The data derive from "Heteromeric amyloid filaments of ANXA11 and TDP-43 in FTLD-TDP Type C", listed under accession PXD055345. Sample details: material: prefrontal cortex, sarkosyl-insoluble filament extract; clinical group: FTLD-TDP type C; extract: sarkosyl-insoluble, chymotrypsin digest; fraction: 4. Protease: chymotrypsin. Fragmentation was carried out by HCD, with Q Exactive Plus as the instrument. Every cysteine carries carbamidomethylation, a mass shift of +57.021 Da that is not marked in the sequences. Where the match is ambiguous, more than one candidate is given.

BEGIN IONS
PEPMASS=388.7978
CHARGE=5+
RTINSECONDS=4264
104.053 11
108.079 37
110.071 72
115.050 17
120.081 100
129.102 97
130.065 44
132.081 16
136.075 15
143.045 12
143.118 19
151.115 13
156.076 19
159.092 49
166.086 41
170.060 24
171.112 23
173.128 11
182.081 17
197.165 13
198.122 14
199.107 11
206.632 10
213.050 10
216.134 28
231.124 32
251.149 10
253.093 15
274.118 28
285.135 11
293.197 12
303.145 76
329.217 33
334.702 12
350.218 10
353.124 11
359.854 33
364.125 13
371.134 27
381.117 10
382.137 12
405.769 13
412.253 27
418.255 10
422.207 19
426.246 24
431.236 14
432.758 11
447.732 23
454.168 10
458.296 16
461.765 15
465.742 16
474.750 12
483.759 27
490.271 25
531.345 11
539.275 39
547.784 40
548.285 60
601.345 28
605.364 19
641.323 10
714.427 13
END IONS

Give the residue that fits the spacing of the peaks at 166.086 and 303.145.
The separation is 137.059, consistent with histidine (H) at residue mass 137.059.

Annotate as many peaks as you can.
{"120.081": "imm(F)", "303.145": "y2", "110.071": "imm(H)", "548.285": "y9++", "159.092": "imm(W)", "166.086": "y1", "539.275": "y9-H2O++", "329.217": "b3", "216.134": "b2", "601.345": "y5", "483.759": "y8++", "412.253": "b4-H2O", "426.246": "y7++", "171.112": "int. AV", "143.118": "int. AV-CO", "253.093": "int. DH", "431.236": "y3", "198.122": "b2-H2O", "714.427": "y6", "364.125": "int. EDH-H2O", "382.137": "int. EDH", "474.750": "y8-H2O++", "199.107": "b2-NH3", "285.135": "y2-H2O", "206.632": "b4-H2O++", "641.323": "y10++", "251.149": "int. HL"}

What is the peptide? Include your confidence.
KSLTNDWEDHLAVKHF - 0.99

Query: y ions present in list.
y1, y2, y3, y5, y6, y7, y8, y9 and y10.